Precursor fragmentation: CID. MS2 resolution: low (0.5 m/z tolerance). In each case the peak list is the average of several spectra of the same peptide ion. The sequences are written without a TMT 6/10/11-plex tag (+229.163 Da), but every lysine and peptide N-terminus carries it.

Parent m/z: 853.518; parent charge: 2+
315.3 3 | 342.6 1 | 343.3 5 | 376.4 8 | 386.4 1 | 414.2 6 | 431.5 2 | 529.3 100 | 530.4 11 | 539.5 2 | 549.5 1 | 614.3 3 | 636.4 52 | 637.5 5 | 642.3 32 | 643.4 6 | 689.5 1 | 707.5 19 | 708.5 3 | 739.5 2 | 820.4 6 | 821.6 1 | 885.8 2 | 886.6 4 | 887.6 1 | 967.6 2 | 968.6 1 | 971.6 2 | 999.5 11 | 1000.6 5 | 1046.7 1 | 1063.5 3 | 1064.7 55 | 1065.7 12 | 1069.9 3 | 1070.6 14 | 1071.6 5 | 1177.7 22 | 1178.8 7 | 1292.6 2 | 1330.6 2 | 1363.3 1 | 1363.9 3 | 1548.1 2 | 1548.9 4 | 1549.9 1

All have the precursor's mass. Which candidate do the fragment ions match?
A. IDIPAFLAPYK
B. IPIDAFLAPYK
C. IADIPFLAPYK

Best fit: C
Matches (b and y ions) = 13 for A, 13 for B and 19 for C.

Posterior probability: 99%
Peaks accounted for: 376.4 y1 | 636.4 y3 | 707.5 y4 | 820.4 y5 | 967.6 y6 | 1064.7 y7 | 1177.7 y8 | 1292.6 y9 | 1363.9 y10 | 343.3 b1 | 414.2 b2 | 529.3 b3 | 642.3 b4 | 739.5 b5 | 886.6 b6 | 999.5 b7 | 1070.6 b8 | 315.3 a1 | 614.3 a4 | 530.4 b3 isotope | 637.5 y3 isotope | 643.4 b4 isotope | 708.5 y4 isotope | 887.6 b6 isotope | 968.6 y6 isotope | 1000.6 b7 isotope | 1065.7 y7 isotope | 1071.6 b8 isotope | 1178.8 y8 isotope